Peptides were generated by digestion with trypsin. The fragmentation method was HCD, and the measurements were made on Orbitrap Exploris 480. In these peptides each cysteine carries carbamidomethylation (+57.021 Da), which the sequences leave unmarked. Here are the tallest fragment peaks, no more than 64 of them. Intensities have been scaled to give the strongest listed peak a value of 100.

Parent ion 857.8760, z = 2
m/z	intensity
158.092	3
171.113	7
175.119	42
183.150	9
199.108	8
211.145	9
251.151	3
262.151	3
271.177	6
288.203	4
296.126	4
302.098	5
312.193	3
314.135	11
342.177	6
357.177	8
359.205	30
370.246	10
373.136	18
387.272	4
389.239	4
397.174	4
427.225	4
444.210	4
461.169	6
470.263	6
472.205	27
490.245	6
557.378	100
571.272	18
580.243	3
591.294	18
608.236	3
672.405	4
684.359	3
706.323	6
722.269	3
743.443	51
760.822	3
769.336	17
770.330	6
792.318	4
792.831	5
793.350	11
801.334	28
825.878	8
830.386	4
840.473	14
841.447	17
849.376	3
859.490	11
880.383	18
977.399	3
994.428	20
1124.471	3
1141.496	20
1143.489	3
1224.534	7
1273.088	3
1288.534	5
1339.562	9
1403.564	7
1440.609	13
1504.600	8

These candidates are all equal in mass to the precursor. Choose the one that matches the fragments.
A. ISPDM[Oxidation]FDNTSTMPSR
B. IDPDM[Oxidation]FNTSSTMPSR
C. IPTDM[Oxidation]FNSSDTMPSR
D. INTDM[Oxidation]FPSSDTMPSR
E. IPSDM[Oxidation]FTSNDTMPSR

C, which is IPTDM[Oxidation]FNSSDTMPSR. Matched ions (b and y): 7 for A, 7 for B, 16 for C, 12 for D and 10 for E.

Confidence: 99%
Labelled peaks: 158.09: y1-NH3, 175.12: y1, 183.15: a2, 211.15: b2, 262.15: y2, 296.13: int(PTD-H2O), 312.19: b3, 314.14: int(PTD), 342.18: y3-NH3, 359.21: y3, 461.17: int(PTDM[Oxidation]), 490.25: y4, 591.29: y5, 608.24: int(PTDM[Oxidation]F), 706.32: y6, 769.34: y14-CH4SO²⁺, 793.35: y7, 801.33: y14²⁺, 825.88: prec-CH4SO²⁺, 880.38: y8, 977.40: y9-NH3, 994.43: y9, 1141.50: y10, 1224.53: y11-CH4SO, 1288.53: y11, 1339.56: y12-CH4SO, 1403.56: y12, 1440.61: y13-CH4SO, 1504.60: y13